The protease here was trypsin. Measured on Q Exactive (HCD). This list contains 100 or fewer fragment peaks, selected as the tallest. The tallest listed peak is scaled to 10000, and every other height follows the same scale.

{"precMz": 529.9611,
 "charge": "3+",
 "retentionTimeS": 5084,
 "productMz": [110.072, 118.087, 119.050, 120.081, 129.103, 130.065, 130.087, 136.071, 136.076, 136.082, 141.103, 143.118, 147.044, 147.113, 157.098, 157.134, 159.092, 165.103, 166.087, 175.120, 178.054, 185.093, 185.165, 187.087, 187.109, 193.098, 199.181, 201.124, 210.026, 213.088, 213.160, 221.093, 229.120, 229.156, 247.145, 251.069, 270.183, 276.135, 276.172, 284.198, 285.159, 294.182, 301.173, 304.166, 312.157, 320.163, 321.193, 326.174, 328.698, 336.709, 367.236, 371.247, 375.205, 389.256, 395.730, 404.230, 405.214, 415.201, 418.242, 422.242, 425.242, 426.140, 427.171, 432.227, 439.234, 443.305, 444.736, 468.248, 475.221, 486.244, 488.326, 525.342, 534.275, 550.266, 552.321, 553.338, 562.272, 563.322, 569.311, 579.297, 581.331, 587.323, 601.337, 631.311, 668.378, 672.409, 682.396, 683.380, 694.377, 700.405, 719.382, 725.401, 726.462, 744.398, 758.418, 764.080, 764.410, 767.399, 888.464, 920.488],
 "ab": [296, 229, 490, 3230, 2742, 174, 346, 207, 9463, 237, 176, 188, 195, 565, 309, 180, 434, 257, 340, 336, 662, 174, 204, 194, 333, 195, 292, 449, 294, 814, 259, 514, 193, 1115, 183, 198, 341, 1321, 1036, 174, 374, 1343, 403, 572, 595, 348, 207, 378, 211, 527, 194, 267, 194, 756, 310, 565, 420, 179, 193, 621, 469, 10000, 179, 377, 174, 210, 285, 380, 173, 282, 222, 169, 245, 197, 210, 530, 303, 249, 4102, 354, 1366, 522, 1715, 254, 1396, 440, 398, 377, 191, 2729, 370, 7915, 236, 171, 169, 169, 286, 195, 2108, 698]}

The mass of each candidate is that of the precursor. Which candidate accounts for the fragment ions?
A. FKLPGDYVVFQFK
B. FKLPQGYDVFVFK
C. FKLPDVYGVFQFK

Best fit: C

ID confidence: 99%
Ions assigned: 120.081 [immonium F], 129.103 [y1-H2O], 130.087 [y1-NH3], 136.076 [immonium Y], 147.113 [y1], 157.098 [internal GV], 185.093 [internal PD-CO], 193.098 [internal YG-CO], 213.088 [internal PD], 221.093 [internal YG], 247.145 [internal VF], 276.135 [internal FQ], 276.172 [b2], 285.159 [y4++], 294.182 [y2], 301.173 [b5++], 304.166 [internal GVF], 312.157 [internal PDV], 320.163 [internal VYG], 326.174 [internal LPD], 371.247 [b3-H2O], 375.205 [internal VFQ], 389.256 [b3], 404.230 [y3-H2O], 405.214 [y3-NH3], 422.242 [y3], 425.242 [internal LPDV], 432.227 [internal GVFQ], 444.736 [y7++], 475.221 [internal PDVY], 569.311 [y4], 601.337 [b5], 631.311 [internal PDVYGV], 668.378 [y5], 672.409 [a6], 682.396 [b6-H2O], 683.380 [b6-NH3], 700.405 [b6], 725.401 [y6], 888.464 [y7], 920.488 [b8]